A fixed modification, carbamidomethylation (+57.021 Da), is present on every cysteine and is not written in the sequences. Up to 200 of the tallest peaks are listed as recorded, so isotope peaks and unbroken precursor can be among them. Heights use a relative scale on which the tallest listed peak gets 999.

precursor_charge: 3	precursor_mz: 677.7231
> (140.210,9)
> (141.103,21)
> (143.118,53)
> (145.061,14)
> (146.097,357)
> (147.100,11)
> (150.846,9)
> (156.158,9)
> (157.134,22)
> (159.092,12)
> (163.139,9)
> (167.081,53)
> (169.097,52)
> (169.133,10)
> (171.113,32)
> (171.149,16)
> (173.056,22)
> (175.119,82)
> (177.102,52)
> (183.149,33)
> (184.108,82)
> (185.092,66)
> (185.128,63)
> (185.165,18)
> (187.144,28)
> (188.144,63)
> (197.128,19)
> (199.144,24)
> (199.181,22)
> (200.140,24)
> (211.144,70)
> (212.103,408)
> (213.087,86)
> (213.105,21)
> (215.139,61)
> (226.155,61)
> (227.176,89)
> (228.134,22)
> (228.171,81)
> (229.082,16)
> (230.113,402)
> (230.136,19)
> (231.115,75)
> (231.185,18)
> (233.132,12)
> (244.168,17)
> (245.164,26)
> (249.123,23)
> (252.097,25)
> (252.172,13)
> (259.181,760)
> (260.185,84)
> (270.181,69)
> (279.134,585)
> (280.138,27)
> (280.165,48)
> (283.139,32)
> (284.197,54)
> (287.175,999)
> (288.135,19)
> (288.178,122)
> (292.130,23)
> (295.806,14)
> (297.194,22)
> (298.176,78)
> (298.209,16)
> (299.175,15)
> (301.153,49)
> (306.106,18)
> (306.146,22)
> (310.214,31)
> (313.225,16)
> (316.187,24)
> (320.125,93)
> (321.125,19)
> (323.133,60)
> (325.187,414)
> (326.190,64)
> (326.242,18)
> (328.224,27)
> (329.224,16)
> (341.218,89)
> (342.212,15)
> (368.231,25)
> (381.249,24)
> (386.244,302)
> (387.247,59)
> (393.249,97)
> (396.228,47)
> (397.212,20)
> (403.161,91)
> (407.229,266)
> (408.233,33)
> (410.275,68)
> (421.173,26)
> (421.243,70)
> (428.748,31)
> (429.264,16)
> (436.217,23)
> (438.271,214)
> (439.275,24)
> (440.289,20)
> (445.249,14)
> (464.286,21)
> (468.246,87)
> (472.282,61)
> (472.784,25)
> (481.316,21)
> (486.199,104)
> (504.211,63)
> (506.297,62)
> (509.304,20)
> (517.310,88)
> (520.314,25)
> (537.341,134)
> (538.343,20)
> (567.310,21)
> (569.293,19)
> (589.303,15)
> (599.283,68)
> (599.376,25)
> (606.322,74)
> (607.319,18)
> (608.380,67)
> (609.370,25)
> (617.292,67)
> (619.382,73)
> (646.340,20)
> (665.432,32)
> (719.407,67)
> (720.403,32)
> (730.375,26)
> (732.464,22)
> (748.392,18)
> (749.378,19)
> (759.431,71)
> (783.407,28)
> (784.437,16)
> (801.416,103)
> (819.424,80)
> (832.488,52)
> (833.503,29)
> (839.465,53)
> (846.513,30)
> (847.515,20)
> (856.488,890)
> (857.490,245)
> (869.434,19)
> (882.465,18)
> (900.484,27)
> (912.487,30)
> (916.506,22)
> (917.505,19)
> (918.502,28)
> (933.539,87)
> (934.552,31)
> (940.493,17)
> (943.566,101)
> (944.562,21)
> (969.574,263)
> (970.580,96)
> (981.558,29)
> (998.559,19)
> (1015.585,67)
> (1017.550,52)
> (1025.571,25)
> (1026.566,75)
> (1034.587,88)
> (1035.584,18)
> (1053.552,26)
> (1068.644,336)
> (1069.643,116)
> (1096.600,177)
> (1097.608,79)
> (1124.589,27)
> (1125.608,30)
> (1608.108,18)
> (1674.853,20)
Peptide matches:
  DGFTTLLAVVAPNLLVKPY | very strong
Theoretical neutral mass: 2030.1452 Da
Cleavages seen: 14 of 18
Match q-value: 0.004
Source protein: 5,6,7,8-tetrahydromethanopterin hydro-lyase (fae, A0A3G8M758)
Precursor neutral mass: 2030.147 Da
Cleavage: one end was not made by the enzyme
Order taken from the database: D1-G2, T5-L7, P18-Y19
Fragment assignments: 279.134 y2, 407.229 y3, 801.416 b8-18, 943.566 y8, 320.125 b3, 403.161 b4-18, 819.424 b8, 619.382 y5, 617.292 b6-18, 504.211 b5-18, 506.297 y4, 472.282 y8^2, 1017.550 b10, 408.233 y3 isotope, 846.513 y7, 918.502 b9, 280.138 y2 isotope, 900.484 b9-18, 730.375 b7-18, 421.173 b4, 472.784 y8^2 isotope, 292.130 a3, 732.464 y6, 173.056 b2, 944.562 y8 isotope, 847.515 y7 isotope, 321.125 b3 isotope, 748.392 b7, 145.061 a2

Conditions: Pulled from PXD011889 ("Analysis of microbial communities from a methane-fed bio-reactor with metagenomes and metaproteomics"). Recorded for this sample: organism: bioreactor microbial community (Methylocystis, Pseudoxanthomonas, Meiothermus); treatment: methane with selenate as electron acceptor. The proteins were cleaved with trypsin. The mass spectrometer used was Q Exactive Plus, with HCD as the fragmentation method.